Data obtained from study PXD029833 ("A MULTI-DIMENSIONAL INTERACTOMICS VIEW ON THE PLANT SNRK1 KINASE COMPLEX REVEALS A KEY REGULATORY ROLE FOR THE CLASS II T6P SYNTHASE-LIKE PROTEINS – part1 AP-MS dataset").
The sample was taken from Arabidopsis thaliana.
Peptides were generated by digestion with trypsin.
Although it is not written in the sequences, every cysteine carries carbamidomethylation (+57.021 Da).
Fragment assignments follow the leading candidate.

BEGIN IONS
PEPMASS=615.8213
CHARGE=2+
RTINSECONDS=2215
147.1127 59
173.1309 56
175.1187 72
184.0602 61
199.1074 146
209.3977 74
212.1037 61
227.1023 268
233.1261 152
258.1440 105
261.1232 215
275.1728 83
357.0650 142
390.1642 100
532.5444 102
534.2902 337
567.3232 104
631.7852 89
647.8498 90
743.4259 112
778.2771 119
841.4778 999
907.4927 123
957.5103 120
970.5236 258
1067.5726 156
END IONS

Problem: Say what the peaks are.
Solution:
| m/z | ion |
|---|---|
| 841.4778 | y7 |
| 534.2902 | y9²⁺ |
| 227.1023 | internal PE |
| 970.5236 | y8 |
| 261.1232 | b2 |
| 1067.5726 | y9 |
| 233.1261 | a2 |
| 199.1074 | internal PE-CO |
| 258.1440 | y2-NH3 |
| 390.1642 | b3 |
| 275.1728 | y2 |
| 212.1037 | internal PN |
| 147.1127 | y1 |

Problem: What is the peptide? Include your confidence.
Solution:
1. YPEPNELLQK - 99%

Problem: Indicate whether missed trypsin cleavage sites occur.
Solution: Zero.

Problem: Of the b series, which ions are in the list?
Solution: b2 and b3.

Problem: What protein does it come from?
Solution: Mediator-associated protein 2 (At5g64680, F4KF27), residues 113 to 122 (other genes whose proteins hold it: 1).